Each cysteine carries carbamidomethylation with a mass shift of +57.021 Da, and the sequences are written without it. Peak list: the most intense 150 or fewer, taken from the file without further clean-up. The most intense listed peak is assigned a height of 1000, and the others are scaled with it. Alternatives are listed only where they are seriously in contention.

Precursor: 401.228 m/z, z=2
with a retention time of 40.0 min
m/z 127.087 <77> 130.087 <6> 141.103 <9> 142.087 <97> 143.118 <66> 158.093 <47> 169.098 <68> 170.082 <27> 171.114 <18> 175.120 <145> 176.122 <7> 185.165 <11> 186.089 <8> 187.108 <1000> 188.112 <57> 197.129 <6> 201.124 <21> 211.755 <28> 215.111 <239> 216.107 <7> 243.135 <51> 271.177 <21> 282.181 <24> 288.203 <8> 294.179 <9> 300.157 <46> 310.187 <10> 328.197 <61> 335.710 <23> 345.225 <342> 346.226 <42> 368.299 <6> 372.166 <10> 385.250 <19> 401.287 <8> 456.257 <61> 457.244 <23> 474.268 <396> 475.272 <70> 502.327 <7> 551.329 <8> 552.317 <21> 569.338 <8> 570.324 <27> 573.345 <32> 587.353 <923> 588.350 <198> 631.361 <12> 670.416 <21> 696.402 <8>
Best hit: DVLEGIR
Estimated confidence: firm
Matched intensity: 82%; Backbone bonds with an ion: 5 of 6; Organism: Brucella abortus; Residues the ladder does not order: D1-V2
Matched peaks:
175.120 y1
288.203 y2
345.225 y3
474.268 y4
587.353 y5
294.179 y5++
158.093 y1-NH3
271.177 y2-NH3
328.197 y3-NH3
456.257 y4-H2O
457.244 y4-NH3
569.338 y5-H2O
570.324 y5-NH3
187.108 a2
143.118 internal-GI-CO
171.114 internal-GI
243.135 internal-LE
300.157 internal-LEG
176.122 y1 isotope
188.112 a2 isotope
346.226 y3 isotope
475.272 y4 isotope
588.350 y5 isotope

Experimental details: The material is from Brucella abortus. Cells were washed, sonicated in lysis buffer, then proteins were reduced, alkylated and trypsin-digested in solution. Nano-LC C18, 195 min gradient, Q Exactive HF, data-dependent top-15 HCD, label-free quantification with Proteome Discoverer/SEQUEST. Conditions of this sample: strain: 104-M; material: cells. Digest: trypsin.